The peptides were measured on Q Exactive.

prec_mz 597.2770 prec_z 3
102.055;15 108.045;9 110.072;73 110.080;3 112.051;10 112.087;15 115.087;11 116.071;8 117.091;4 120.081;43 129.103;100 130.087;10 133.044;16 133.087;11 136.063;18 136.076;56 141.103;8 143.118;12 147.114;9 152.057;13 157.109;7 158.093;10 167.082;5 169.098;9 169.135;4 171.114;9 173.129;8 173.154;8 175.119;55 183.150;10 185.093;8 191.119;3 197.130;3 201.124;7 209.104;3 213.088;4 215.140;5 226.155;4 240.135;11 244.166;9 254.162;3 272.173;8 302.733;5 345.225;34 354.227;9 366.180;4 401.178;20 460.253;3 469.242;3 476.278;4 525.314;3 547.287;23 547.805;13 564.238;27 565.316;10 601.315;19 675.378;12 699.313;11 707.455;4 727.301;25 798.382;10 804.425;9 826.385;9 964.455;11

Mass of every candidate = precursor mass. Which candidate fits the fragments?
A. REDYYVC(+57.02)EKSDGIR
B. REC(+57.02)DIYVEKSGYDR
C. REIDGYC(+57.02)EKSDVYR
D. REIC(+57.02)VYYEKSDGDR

Result: A, REDYYVC(+57.02)EKSDGIR. How many b and y ions does each candidate match? 11 for A, 1 for B, 1 for C and 1 for D.

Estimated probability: 99%
Annotation: 175.12 -> y1 | 345.23 -> y3 | 460.25 -> y4 | 547.29 -> y5 | 675.38 -> y6 | 804.43 -> y7 | 964.46 -> y8 | 401.18 -> b3 | 564.24 -> b4 | 727.30 -> b5 | 826.39 -> b6 | 157.11 -> y1-18 | 158.09 -> y1-17 | 699.31 -> a5 | 798.38 -> a6 | 102.06 -> imm(E) | 112.09 -> imm(R-17) | 133.04 -> imm(C(cam)) | 136.08 -> imm(Y)